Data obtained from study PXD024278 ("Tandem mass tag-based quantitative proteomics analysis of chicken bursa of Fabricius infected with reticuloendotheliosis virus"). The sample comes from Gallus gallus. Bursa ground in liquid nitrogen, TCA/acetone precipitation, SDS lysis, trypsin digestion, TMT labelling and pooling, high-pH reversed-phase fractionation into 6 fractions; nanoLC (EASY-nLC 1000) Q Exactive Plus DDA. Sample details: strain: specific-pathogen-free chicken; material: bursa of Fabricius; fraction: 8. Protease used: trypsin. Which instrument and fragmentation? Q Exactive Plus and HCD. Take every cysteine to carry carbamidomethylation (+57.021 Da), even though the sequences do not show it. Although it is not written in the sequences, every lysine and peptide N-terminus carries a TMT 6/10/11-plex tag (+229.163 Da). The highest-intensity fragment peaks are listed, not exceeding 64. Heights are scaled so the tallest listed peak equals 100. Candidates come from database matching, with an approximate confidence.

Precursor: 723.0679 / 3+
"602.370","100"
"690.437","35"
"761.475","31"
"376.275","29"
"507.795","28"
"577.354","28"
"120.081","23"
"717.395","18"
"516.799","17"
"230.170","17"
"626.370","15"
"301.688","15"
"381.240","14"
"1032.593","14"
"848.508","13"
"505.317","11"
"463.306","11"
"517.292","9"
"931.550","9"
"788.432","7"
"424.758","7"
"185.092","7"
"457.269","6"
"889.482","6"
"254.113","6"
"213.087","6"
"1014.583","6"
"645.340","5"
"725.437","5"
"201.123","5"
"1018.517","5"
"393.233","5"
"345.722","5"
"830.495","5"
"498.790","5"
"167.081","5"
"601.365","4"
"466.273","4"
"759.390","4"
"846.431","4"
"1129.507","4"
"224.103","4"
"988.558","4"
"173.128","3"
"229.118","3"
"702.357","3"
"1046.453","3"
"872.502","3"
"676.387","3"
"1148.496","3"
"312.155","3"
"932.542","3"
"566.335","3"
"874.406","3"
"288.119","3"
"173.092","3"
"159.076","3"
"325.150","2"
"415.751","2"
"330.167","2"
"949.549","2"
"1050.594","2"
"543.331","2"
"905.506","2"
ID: YIAIASTTVETADPEK, 99%
Formula: C91[13C]8H161N19[15N]2O32 | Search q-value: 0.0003 | Measured neutral mass: 2166.182 Da | Residues the ladder does not order: I2-A3
Peaks accounted for:
159.08  internal-AS
173.09  internal-TA
173.13  internal-TV-CO
185.09  internal-DP-CO
201.12  internal-TV
213.09  internal-DP
229.12  internal-VE
230.17  tag ion
288.12  internal-TAD
301.69  y3++
312.16  internal-TVE-H2O
330.17  internal-TVE
376.28  y1+
393.23  b1+
505.32  y2+
577.35  b3+
602.37  y3+
690.44  b4+
717.40  y4+
761.48  b5+
788.43  y5+
830.50  b6-H2O+
848.51  b6+
889.48  y6+
931.55  b7-H2O+
949.55  b7+
1018.52  y7+
1032.59  b8-H2O+
1050.59  b8+